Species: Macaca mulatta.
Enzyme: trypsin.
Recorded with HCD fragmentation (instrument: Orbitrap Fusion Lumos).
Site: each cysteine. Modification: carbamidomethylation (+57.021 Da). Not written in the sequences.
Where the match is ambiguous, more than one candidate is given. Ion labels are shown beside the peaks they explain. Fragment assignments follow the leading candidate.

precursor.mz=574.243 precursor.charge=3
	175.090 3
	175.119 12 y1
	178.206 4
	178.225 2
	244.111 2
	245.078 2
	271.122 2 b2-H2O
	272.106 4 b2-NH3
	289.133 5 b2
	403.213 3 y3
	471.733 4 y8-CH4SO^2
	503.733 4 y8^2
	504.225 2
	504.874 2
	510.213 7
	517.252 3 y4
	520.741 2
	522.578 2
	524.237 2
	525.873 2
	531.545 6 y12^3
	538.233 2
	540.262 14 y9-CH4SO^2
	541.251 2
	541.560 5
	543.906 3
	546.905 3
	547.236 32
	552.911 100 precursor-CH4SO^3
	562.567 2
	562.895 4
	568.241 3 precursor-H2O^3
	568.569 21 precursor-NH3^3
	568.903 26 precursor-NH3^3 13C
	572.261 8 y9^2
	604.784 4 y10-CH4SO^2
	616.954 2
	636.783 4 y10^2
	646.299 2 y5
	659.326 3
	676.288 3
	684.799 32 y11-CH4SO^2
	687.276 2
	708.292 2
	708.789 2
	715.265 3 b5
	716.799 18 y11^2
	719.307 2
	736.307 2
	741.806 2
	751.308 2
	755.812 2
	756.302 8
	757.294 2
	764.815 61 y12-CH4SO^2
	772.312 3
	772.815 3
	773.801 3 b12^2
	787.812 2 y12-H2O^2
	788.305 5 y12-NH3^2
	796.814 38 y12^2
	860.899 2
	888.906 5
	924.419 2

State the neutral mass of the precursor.
The expression (m/z − 1.00728) × 3 evaluates to 1719.707 Da.

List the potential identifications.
{"KCCEHGM[+15.9949]RENPMR": "99%"}